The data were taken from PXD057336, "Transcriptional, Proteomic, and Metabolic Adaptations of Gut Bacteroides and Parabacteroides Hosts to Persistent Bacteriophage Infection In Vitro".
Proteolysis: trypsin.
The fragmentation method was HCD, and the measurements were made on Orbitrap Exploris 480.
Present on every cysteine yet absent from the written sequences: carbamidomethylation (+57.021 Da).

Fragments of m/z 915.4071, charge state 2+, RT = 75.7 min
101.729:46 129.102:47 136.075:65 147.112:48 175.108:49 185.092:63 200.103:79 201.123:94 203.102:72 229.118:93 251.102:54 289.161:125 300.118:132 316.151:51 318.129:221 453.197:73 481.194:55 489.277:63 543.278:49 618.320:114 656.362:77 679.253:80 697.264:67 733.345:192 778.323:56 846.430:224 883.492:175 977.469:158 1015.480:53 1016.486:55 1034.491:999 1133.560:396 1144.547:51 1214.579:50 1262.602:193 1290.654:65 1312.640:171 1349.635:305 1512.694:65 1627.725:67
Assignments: 289.161 y3, 489.277 y5, 618.320 y6, 733.345 y7, 846.430 y8, 977.469 y9, 1034.491 y10, 1133.560 y11, 1262.602 y12, 1349.635 y13, 1512.694 y14, 1627.725 y15, 203.102 b2, 318.129 b3, 481.194 b4, 697.264 b6, 1016.486 y10-H2O, 185.092 b2-H2O, 300.118 b3-H2O, 679.253 b6-H2O, 778.323 b7-H2O, 175.108 a2, 453.197 a4, 201.123 internal-TV, 229.118 internal-EV, 251.102 internal-YS, 316.151 internal-SEV, 136.075 Y immonium
Suggested sequence: TTDYSEVGMLDETVGGR (90%)
Modifications: none
Theoretical neutral mass: 1828.8149 Da
Intensity explained: 82%
Cleavages seen: 12 of 16
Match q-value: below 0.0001
Measured neutral mass: 1828.800 Da